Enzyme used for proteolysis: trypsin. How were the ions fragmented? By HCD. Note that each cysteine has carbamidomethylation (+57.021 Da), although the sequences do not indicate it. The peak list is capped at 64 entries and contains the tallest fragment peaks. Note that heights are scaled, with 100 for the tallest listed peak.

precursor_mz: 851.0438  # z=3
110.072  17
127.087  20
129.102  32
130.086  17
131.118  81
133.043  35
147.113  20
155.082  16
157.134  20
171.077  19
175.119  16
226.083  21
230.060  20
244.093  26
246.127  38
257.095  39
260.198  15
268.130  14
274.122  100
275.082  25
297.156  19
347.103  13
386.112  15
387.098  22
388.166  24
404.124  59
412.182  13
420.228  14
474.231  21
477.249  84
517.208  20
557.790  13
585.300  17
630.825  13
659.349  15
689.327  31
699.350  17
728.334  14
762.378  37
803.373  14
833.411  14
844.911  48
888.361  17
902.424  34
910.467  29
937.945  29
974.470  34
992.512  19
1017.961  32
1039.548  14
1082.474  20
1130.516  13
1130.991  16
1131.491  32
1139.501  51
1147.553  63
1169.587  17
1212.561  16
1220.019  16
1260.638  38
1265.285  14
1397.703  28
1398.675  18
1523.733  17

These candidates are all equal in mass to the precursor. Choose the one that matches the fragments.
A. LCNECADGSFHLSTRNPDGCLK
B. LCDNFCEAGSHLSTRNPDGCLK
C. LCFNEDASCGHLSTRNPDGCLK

Answer: A
Matches among the b and y ions: 20 for A, 13 for B and 13 for C.

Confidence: very high, 99%
Ions assigned: 147.113: y1, 260.198: y2, 420.228: y3, 477.249: y4, 689.327: y6, 803.373: y7, 1147.553: y10, 1260.638: y11, 630.825: y11++, 1397.703: y12, 699.350: y12++, 844.911: y15++, 902.424: y16++, 937.945: y17++, 1017.961: y18++, 1082.474: y19++, 1139.501: y20++, 274.122: b2, 388.166: b3, 517.208: b4, 129.102: y1-H2O, 130.086: y1-NH3, 1130.516: y10-NH3, 1130.991: y20-NH3++, 246.127: a2, 226.083: int. NE-H2O, 244.093: int. NE, 275.082: int. CN, 347.103: int. CAD, 386.112: int. CNE-H2O, 404.124: int. CNE, 110.072: imm. H, 133.043: imm. C(cam), 1131.491: y20-NH3++ 13C